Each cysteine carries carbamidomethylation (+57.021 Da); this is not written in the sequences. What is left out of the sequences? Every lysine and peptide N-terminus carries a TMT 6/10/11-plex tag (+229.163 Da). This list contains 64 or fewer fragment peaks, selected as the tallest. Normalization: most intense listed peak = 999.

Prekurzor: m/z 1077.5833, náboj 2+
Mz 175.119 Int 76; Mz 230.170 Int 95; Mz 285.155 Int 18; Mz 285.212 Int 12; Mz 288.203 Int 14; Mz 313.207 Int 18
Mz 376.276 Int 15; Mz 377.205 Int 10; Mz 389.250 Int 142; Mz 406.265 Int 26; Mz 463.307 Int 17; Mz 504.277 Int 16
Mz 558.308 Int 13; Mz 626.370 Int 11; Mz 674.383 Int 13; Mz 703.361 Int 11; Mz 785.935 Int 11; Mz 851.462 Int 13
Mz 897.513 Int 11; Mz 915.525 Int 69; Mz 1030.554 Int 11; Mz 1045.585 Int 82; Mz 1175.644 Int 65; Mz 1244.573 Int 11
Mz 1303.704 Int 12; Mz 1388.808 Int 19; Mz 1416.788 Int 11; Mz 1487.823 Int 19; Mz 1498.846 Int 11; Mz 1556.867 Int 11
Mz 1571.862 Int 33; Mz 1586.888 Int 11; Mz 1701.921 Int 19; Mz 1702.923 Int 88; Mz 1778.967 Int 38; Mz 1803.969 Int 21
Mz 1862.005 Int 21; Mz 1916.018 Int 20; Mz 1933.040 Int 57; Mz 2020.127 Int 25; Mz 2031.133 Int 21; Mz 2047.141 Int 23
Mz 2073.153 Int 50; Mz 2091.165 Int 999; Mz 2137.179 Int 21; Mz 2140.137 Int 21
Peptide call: M[Oxidation]FNEKDQLAVDTLR 99%
Modified residues: oxidation on M1
Monoisotopic mass: 2153.1556 Da
Precursor error: -1.7 ppm
Matched intensity: 30%
From protein: Transketolase (tkt, P66962)
Location: 1-14
Taxon: Staphylococcus aureus
Measured neutral mass: 2153.152 Da
Annotated peaks: 175.12 is y1, 288.20 is y2, 389.25 is y3, 504.28 is y4, 674.38 is y6, 915.53 is y8, 1030.55 is y9, 377.21 is b1, 897.51 is y8-H2O, 1498.85 is y11-H2O, 703.36 is b4-CH4SO, 1175.64 is b6-CH4SO, 1303.70 is b7-CH4SO, 1416.79 is b8-CH4SO, 1487.82 is b9-CH4SO, 1586.89 is b10-CH4SO, 1701.92 is b11-CH4SO, 1045.59 is parent-CH4SO²⁺, 230.17 is cleaved tag

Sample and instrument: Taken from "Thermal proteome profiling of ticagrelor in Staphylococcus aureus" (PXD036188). Species sampled: Staphylococcus aureus. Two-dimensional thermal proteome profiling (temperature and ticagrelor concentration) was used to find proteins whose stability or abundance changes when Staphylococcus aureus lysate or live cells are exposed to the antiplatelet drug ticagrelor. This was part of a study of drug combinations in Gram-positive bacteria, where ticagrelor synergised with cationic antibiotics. Sample details: tmt mix: ticagrelor doses and temperatures (2D thermal proteome profiling). Digestion was done with trypsin. Acquired on Q Exactive.